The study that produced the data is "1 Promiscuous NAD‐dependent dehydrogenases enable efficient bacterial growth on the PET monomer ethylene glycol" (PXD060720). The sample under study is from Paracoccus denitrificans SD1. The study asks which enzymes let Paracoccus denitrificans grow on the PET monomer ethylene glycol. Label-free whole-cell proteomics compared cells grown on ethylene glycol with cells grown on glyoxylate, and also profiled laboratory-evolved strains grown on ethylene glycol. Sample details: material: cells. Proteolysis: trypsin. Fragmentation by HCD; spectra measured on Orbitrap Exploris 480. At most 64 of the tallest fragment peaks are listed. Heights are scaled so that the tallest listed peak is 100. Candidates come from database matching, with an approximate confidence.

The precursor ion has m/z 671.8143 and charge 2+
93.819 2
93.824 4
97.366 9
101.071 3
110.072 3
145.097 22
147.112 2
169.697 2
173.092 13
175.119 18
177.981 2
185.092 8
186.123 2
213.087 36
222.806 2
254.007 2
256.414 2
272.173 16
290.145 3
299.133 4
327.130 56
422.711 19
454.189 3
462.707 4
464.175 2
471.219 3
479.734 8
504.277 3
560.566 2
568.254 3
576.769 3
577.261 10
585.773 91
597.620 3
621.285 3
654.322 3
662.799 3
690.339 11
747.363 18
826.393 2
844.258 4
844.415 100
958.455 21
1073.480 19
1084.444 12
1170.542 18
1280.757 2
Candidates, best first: {"TAPDNPGGELTDR": "99%"}
PTMs: none
Elemental formula: C54H87N17O23
Precursor mass error: -1.5 ppm
Matched intensity: 83%
Bond coverage: 10 of 12
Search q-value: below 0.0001
Protein's organism: Paracoccus denitrificans
Observed mass: 1341.614 Da
Ion assignments:
m/z 145.097: a2
m/z 173.092: b2
m/z 175.119: y1
m/z 185.092: int(PD-CO)
m/z 213.087: int(PD)
m/z 290.145: y2
m/z 327.130: int(PDN)
m/z 422.711: y8^2
m/z 471.219: y9-NH3^2
m/z 479.734: y9^2
m/z 504.277: y4
m/z 576.769: y11-H2O^2
m/z 577.261: y11-NH3^2
m/z 585.773: y11^2
m/z 621.285: y12^2
m/z 690.339: y6
m/z 747.363: y7
m/z 844.415: y8
m/z 958.455: y9
m/z 1073.480: y10
m/z 1170.542: y11